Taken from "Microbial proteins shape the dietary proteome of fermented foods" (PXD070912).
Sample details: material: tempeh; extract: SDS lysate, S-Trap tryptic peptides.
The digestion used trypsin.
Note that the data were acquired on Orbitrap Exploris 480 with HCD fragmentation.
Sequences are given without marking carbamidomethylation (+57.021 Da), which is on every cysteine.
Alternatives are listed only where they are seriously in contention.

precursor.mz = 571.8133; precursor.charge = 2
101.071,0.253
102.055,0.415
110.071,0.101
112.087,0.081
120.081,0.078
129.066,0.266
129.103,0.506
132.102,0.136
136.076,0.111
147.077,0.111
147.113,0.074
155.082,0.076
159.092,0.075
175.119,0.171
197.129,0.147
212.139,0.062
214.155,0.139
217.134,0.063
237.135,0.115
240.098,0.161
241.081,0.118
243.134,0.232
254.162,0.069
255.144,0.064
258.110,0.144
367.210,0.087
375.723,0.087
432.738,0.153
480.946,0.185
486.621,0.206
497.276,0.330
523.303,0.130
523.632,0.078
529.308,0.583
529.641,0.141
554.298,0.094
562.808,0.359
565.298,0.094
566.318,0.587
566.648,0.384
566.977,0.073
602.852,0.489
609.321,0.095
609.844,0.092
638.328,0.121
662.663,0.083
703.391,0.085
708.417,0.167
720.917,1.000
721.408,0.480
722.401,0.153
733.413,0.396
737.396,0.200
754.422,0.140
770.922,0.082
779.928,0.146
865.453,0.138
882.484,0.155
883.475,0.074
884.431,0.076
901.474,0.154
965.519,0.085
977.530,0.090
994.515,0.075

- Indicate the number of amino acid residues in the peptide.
  Length: 9 residues.

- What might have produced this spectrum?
  QIERQVQEL (prob. 98%)

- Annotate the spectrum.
  a1 101.071
immonium E 102.055
immonium R-NH3 112.087
y1 132.102
a2 214.155
y2-H2O 243.134
b4-H2O(2+) 255.144
b7-H2O(2+) 432.738
prec-H2O(2+) 562.808
b5-NH3 638.328
b6-NH3 737.396
b6 754.422
b7-NH3 865.453
b7 882.484
y7-H2O 883.475
y7-NH3 884.431
y7 901.474
b8-NH3 994.515

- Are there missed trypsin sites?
  The enzyme failed to cut after R4, giving a count of 1.

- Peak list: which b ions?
  b6 and b7.

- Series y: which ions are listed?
  y1 and y7.